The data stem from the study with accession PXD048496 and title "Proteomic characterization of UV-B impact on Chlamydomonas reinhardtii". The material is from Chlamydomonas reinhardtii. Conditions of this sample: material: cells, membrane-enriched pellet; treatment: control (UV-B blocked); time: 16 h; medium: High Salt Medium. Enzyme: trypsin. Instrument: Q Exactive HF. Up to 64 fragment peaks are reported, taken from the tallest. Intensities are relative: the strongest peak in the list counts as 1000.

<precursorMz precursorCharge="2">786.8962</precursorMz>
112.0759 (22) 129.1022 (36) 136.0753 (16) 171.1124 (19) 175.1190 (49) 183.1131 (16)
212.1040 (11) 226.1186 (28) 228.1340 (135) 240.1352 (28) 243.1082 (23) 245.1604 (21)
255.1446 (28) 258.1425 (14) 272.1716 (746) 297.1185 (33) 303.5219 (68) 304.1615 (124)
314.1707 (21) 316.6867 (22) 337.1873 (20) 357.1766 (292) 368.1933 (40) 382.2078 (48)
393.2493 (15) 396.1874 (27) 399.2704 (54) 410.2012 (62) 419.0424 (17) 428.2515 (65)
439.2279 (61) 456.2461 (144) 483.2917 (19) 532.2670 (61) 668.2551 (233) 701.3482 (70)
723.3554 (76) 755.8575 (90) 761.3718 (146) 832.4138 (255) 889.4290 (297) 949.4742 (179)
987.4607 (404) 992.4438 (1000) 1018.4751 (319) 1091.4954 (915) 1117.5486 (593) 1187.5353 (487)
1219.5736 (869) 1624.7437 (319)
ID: K[Formyl]AEVVESTSGGLDPR
Chance of being right: 0.60
Runners-up: [Formyl]-KAEVVESTSGGLDPR [0.05]
Neutral mass: 1571.778 Da
Annotation for the first candidate:
112.0759 (22)(n/a) 129.1022 (36)(a1) 136.0753 (16)(n/a) 171.1124 (19)(n/a) 175.1190 (49)(y1) 183.1131 (16)(n/a)
212.1040 (11)(n/a) 226.1186 (28)(n/a) 228.1340 (135)(b2) 240.1352 (28)(n/a) 243.1082 (23)(n/a) 245.1604 (21)(n/a)
255.1446 (28)(y2-NH3) 258.1425 (14)(n/a) 272.1716 (746)(y2) 297.1185 (33)(n/a) 303.5219 (68)(n/a) 304.1615 (124)(n/a)
314.1707 (21)(n/a) 316.6867 (22)(n/a) 337.1873 (20)(n/a) 357.1766 (292)(b3) 368.1933 (40)(n/a) 382.2078 (48)(n/a)
393.2493 (15)(n/a) 396.1874 (27)(n/a) 399.2704 (54)(n/a) 410.2012 (62)(n/a) 419.0424 (17)(n/a) 428.2515 (65)(a4)
439.2279 (61)(n/a) 456.2461 (144)(b4) 483.2917 (19)(n/a) 532.2670 (61)(n/a) 668.2551 (233)(n/a) 701.3482 (70)(n/a)
723.3554 (76)(n/a) 755.8575 (90)(n/a) 761.3718 (146)(n/a) 832.4138 (255)(n/a) 889.4290 (297)(y9) 949.4742 (179)(n/a)
987.4607 (404)(n/a) 992.4438 (1000)(n/a) 1018.4751 (319)(y10) 1091.4954 (915)(n/a) 1117.5486 (593)(y11) 1187.5353 (487)(n/a)
1219.5736 (869)(n/a) 1624.7437 (319)(n/a)